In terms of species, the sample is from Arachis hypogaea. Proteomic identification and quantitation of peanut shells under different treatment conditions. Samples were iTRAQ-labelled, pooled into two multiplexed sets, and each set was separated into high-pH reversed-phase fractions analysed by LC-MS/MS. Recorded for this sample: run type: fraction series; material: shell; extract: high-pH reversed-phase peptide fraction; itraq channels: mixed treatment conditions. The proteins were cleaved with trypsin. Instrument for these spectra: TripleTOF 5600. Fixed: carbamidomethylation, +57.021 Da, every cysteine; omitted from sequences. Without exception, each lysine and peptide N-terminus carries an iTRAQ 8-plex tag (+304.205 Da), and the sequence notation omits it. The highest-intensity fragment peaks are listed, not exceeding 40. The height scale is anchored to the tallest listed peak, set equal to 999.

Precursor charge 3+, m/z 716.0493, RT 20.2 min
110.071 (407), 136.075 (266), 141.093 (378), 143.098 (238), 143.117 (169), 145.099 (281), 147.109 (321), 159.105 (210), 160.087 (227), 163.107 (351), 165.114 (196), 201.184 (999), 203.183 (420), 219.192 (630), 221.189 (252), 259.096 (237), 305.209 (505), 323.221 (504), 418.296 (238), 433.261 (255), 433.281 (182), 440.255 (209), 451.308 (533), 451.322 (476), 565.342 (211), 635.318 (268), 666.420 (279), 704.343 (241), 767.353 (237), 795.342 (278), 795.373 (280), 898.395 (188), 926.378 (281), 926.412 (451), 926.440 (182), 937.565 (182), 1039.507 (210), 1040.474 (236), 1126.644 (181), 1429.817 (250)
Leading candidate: QSDCMIVAGTLTNK
Conf.: strong
Lower-ranked matches: none
Calculated mass: 2145.1383 Da | Intensity explained: 19% | Neutral mass: 2145.126 Da
Peak identities:
ion	m/z
b1+	433.28
y1+	451.32
b3+	635.32
y3+	666.42
b4+	795.37
b5+	926.41
y6+	937.57
b6+	1039.51